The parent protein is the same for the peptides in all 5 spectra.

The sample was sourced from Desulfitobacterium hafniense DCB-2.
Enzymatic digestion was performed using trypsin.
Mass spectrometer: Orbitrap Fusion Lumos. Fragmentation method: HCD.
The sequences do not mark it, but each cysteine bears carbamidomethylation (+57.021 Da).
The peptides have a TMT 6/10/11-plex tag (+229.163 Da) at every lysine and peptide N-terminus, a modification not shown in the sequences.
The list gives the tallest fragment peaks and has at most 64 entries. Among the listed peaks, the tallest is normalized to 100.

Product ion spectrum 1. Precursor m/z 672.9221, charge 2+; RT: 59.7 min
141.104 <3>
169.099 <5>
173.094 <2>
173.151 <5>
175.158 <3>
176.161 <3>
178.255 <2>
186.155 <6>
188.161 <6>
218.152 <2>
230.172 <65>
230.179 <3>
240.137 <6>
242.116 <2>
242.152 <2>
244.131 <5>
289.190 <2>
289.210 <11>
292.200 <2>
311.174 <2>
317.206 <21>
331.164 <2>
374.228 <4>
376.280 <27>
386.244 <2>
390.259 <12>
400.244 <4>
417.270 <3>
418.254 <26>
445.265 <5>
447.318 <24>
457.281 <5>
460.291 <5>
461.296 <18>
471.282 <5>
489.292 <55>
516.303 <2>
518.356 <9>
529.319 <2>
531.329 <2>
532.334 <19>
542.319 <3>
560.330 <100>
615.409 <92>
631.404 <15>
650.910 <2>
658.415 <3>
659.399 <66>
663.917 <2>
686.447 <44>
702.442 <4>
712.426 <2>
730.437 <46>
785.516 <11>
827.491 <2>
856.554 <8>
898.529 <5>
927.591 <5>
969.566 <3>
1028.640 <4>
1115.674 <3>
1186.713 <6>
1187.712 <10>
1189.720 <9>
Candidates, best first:
- STAAVAPAAK, very strong
Matched peaks:
m/z 141.104: internal AP-CO
m/z 169.099: internal AP
m/z 173.094: internal TA
m/z 230.172: tag ion
m/z 240.137: internal APA
m/z 242.152: internal AAV
m/z 244.131: internal TAA
m/z 289.210: a1
m/z 311.174: internal APAA
m/z 317.206: b1
m/z 376.280: y1
m/z 390.259: a2
m/z 400.244: b2-H2O
m/z 418.254: b2
m/z 447.318: y2
m/z 461.296: a3
m/z 471.282: b3-H2O
m/z 489.292: b3
m/z 518.356: y3
m/z 532.334: a4
m/z 542.319: b4-H2O
m/z 560.330: b4
m/z 615.409: y4
m/z 631.404: a5
m/z 659.399: b5
m/z 663.917: prec-H2O 2+
m/z 686.447: y5
m/z 702.442: a6
m/z 712.426: b6-H2O
m/z 730.437: b6
m/z 785.516: y6
m/z 827.491: b7
m/z 856.554: y7
m/z 898.529: b8
m/z 927.591: y8
m/z 969.566: b9
m/z 1028.640: y9

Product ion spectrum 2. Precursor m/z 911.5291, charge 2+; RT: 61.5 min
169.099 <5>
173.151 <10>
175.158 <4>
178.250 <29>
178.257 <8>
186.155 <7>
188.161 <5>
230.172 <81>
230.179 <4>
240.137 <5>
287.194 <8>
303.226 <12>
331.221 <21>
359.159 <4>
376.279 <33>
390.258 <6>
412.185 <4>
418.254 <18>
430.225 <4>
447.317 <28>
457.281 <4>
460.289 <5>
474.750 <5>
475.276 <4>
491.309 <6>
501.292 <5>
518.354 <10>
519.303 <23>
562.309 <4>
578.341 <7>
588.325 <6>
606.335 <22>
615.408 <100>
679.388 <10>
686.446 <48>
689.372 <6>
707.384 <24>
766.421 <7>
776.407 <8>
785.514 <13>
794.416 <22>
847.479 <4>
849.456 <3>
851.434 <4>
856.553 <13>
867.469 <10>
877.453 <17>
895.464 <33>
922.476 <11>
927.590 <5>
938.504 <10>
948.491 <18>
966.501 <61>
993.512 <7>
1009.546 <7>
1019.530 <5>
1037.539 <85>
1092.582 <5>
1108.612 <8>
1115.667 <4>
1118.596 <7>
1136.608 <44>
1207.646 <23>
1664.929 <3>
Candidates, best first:
- TSTSTSTAAVAPAAK, very strong
Matched peaks:
m/z 169.099: internal AP
m/z 230.172: tag ion
m/z 240.137: internal APA
m/z 303.226: a1
m/z 331.221: b1
m/z 376.279: y1
m/z 390.258: a2
m/z 418.254: b2
m/z 447.317: y2
m/z 491.309: a3
m/z 501.292: b3-H2O
m/z 518.354: y3
m/z 519.303: b3
m/z 578.341: a4
m/z 588.325: b4-H2O
m/z 606.335: b4
m/z 615.408: y4
m/z 679.388: a5
m/z 686.446: y5
m/z 689.372: b5-H2O
m/z 707.384: b5
m/z 766.421: a6
m/z 776.407: b6-H2O
m/z 785.514: y6
m/z 794.416: b6
m/z 856.553: y7
m/z 867.469: a7
m/z 877.453: b7-H2O
m/z 895.464: b7
m/z 927.590: y8
m/z 938.504: a8
m/z 948.491: b8-H2O
m/z 966.501: b8
m/z 1009.546: a9
m/z 1019.530: b9-H2O
m/z 1037.539: b9
m/z 1108.612: a10
m/z 1115.667: y10
m/z 1118.596: b10-H2O
m/z 1136.608: b10
m/z 1207.646: b11

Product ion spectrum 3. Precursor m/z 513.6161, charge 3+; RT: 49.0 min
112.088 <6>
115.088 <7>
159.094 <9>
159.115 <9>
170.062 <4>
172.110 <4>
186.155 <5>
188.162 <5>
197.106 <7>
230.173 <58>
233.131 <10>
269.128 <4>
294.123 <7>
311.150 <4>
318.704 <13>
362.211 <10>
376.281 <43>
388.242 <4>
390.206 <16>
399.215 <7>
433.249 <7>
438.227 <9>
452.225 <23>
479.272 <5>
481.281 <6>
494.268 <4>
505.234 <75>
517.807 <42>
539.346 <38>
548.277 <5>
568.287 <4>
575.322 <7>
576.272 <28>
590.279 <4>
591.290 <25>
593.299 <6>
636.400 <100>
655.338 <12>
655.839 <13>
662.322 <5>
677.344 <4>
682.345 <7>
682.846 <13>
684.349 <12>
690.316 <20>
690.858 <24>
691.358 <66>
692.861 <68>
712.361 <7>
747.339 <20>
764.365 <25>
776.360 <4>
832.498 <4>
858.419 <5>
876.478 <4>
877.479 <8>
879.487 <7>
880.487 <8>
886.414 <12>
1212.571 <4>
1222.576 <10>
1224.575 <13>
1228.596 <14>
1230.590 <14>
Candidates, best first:
- CDANGRPYK, very strong
Matched peaks:
m/z 112.088: immonium R-NH3
m/z 230.173: tag ion
m/z 318.704: y3 2+
m/z 362.211: a1
m/z 376.281: y1
m/z 388.242: y4-NH3 2+
m/z 390.206: b1
m/z 399.215: internal ANGR
m/z 452.225: b6 2+
m/z 505.234: b2
m/z 517.807: y7 2+
m/z 539.346: y2
m/z 548.277: a3
m/z 575.322: y8 2+
m/z 576.272: b3
m/z 636.400: y3
m/z 662.322: a4
m/z 690.316: b4
m/z 747.339: b5
m/z 832.498: y5-NH3
m/z 886.414: b6-NH3

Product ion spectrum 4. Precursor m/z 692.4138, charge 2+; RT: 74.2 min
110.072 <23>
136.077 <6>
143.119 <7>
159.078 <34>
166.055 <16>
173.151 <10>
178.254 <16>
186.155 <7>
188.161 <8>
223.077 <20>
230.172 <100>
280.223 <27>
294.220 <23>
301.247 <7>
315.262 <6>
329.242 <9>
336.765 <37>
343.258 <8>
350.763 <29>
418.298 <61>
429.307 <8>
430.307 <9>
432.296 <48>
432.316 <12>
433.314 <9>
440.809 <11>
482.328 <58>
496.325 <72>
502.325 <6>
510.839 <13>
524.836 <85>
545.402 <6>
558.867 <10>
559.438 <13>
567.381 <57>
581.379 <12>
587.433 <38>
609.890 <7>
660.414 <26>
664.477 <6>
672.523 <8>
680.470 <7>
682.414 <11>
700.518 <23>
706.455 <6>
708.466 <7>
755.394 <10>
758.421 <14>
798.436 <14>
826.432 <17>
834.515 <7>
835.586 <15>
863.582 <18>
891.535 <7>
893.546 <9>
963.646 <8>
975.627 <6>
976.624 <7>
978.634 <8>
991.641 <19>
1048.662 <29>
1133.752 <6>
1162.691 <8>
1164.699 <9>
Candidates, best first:
- KLYQGIGM[+15.9949], very strong
Matched peaks:
m/z 136.077: immonium Y
m/z 159.078: y2-CH4SO
m/z 166.055: y1
m/z 223.077: y2
m/z 230.172: tag ion
m/z 496.325: b4 2+
m/z 524.836: b5 2+
m/z 559.438: a1
m/z 581.379: b6 2+
m/z 587.433: b1
m/z 609.890: b7 2+
m/z 660.414: prec-CH4SO 2+
m/z 672.523: a2
m/z 700.518: b2
m/z 835.586: a3
m/z 863.582: b3
m/z 963.646: a4
m/z 991.641: b4
m/z 1048.662: b5

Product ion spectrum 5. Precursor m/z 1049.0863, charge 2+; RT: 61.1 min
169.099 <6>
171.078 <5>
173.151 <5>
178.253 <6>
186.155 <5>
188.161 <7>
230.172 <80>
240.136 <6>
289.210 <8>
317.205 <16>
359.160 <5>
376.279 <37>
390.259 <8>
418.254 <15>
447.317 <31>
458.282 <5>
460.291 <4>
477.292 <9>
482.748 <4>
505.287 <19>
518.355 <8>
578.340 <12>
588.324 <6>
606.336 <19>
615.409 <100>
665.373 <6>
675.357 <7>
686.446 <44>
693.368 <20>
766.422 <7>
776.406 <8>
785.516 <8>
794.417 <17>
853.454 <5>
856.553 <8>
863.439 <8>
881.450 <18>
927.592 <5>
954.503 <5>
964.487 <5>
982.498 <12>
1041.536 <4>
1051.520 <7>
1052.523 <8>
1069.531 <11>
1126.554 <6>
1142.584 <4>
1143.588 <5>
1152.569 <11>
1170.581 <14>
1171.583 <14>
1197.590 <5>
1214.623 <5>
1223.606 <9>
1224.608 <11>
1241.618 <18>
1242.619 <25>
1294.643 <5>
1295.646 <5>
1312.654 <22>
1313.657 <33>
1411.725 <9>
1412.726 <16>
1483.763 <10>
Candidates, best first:
- STSTSTSTSTAAVAPAAK, very strong
Matched peaks:
m/z 169.099: internal AP
m/z 230.172: tag ion
m/z 240.136: internal APA
m/z 289.210: a1
m/z 317.205: b1
m/z 376.279: y1
m/z 390.259: a2
m/z 418.254: b2
m/z 447.317: y2
m/z 477.292: a3
m/z 505.287: b3
m/z 518.355: y3
m/z 578.340: a4
m/z 588.324: b4-H2O
m/z 606.336: b4
m/z 615.409: y4
m/z 665.373: a5
m/z 675.357: b5-H2O
m/z 686.446: y5
m/z 693.368: b5
m/z 766.422: a6
m/z 776.406: b6-H2O
m/z 785.516: y6
m/z 794.417: b6
m/z 853.454: a7
m/z 856.553: y7
m/z 863.439: b7-H2O
m/z 881.450: b7
m/z 927.592: y8
m/z 954.503: a8
m/z 964.487: b8-H2O
m/z 982.498: b8
m/z 1041.536: a9
m/z 1051.520: b9-H2O
m/z 1052.523: b9-H2O isotope
m/z 1069.531: b9
m/z 1142.584: a10
m/z 1143.588: a10 isotope
m/z 1152.569: b10-H2O
m/z 1170.581: b10
m/z 1171.583: b10 isotope
m/z 1223.606: b11-H2O
m/z 1224.608: b11-H2O isotope
m/z 1241.618: b11
m/z 1242.619: b11 isotope
m/z 1294.643: b12-H2O
m/z 1295.646: b12-H2O isotope
m/z 1312.654: b12
m/z 1313.657: b12 isotope
m/z 1411.725: b13

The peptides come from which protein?
Peptidoglycan-binding LysM (Dhaf_2242, B8FSR2).

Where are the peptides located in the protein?
STSTSTSTSTAAVAPAAK (122-139), TSTSTSTAAVAPAAK (125-139), STAAVAPAAK (130-139), KLYQGIGM (140-147), CDANGRPYK (267-275).

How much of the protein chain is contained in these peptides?
Covered residues: 35/334 (10%).